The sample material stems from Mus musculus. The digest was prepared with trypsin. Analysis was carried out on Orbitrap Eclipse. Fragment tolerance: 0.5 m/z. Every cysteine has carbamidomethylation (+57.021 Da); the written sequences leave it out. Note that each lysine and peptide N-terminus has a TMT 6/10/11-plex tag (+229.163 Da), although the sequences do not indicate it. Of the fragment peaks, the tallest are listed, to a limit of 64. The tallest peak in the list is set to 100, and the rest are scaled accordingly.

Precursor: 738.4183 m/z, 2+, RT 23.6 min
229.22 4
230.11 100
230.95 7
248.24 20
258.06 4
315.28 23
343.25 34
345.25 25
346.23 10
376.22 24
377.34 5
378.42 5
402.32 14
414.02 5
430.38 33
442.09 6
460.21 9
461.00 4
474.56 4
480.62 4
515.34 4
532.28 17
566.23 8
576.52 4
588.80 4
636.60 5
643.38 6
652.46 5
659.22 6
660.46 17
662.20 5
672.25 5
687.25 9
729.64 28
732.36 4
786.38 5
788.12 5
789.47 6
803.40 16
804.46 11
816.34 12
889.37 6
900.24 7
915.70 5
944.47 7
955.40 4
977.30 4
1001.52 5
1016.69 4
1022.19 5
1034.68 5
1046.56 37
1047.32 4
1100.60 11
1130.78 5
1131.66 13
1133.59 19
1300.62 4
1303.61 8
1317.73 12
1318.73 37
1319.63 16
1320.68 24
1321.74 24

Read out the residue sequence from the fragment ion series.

The precursor is at m/z 738.4183, its charge is 2+, and its neutral mass is 1474.822 Da.

y ladder (C-terminus first), start = water + proton (19.018):
y1 376.22: +357.20 = K(+229.16)
y 532.28: +156.06 = a gap that could be R, or G + V
y 660.46: +128.18 = Q
y 789.47: +129.01 = E
y 1046.56: +257.09 = a gap that could be A + W, or C(+57.02) + P, or E + Q, or R + T
y 1133.59: +87.03 = S
Going from the last y ion to the whole peptide (MH+): 342.24 = L/I with the terminal +229.16

For the b series, read from the N-terminus and start from a proton (1.007):
b1 343.25: +342.24 = L/I with the terminal +229.16
b2 430.38: +87.13 = S
b4 687.25: +256.87 = a gap that could be A + W, or C(+57.02) + P, or E + Q, or R + T
b5 816.34: +129.09 = E
b6 944.47: +128.13 = Q
b7 1001.52: +57.05 = G
b8 1100.60: +99.08 = V
Step from the last b ion to MH+ less water: 357.22 = K(+229.16)

Partial sequence: LS(256.87 Da)EQGVK. L stands for leucine or isoleucine, which have the same mass.

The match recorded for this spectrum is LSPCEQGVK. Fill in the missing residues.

PC(+57.02) weighs 257.083, for the gap of 256.87.
Calculated mass 1474.822 Da; observed 1474.822 Da.

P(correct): 0.99
Peak assignments:
y7 1046.56
b1 343.25
b2 430.38
precursor-H2O^2+ 729.64
y1 376.22
a1 315.28
y8 1133.59
y4 660.46
y3 532.28
a2 402.32
b5 816.34
b8 1100.60
b4 687.25
b6 944.47
y4-NH3 643.38
y5 789.47
b7 1001.52
y1 iso1 377.34
y3-NH3 515.34